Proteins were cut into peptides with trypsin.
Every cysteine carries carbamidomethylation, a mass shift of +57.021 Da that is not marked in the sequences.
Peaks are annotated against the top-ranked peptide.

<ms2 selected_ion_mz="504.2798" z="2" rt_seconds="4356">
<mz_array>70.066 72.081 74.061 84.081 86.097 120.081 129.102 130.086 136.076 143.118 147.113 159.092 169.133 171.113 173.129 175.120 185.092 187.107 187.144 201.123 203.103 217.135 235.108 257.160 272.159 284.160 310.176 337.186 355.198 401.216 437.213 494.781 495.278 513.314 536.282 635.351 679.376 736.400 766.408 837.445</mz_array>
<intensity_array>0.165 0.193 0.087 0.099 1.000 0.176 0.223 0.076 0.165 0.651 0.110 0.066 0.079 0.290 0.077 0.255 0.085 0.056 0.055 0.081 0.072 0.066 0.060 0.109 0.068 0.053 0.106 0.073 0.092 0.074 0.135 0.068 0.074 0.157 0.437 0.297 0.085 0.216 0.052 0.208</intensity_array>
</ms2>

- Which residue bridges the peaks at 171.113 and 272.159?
  That is a gap of 101.046, so it matches threonine (T) (residue mass 101.048).

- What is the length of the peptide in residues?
  The peptide has 9 residues.

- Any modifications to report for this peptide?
  No modification to report.

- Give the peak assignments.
  175.120: y1 +R, 437.213: y3 +FD, 536.282: y4 +V, 635.351: y5 +V, 736.400: y6 +T, 837.445: y7 +T, 171.113: b2 +GI, 272.159: b3 +T, 355.198: b4-H2O, 143.118: a2, 495.278: precursor-H2O++, 173.129: internal-TV-CO, 185.092: internal-TT-H2O, 201.123: internal-TV, 203.103: internal-TT, 72.081: imm V, 74.061: imm T, 86.097: imm L/I, 120.081: imm F

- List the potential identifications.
  #1 GITTVVFDR (99%)

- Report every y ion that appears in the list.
  y1, y3, y4, y5, y6 and y7.

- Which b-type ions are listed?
  b2 and b3.

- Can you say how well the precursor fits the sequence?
  The calculated m/z equals 504.2796; accordingly, the error equals +0.3 ppm.